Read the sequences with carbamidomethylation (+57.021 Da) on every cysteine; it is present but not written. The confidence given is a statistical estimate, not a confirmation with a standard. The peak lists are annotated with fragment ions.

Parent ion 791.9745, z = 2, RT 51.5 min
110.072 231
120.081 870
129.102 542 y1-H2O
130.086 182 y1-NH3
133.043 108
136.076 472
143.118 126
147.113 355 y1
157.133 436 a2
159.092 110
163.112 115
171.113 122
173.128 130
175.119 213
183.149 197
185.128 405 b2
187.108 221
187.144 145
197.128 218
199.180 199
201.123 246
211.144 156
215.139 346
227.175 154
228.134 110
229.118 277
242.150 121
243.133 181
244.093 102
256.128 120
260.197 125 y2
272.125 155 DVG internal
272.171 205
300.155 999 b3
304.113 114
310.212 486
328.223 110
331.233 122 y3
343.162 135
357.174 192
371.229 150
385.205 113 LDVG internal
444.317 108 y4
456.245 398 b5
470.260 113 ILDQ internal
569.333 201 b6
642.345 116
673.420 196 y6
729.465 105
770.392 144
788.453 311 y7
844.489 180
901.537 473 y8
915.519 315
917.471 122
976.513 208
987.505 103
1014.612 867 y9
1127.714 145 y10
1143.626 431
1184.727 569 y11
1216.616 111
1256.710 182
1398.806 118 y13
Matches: {"ALDVGIILDQTLALK": "confident, 99%"}
PTMs: none; Formula: C72H127N17O22; Intensity explained: 44%; Bonds covered: 12 of 14; Source protein: Uncharacterized protein (pdam_00011689, A0A3M6URF6); Stretches of unproven order: A1-L2, Q10-T11

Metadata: organism=Pocillopora acuta. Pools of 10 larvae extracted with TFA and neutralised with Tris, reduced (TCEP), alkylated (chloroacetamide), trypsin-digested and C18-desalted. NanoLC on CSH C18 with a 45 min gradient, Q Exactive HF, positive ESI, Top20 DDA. Experimental condition: material: whole larvae (pool of 10); time: stage 4 settler. Digestion: trypsin. Instrument used: Q Exactive HF. Fragmentation used: HCD.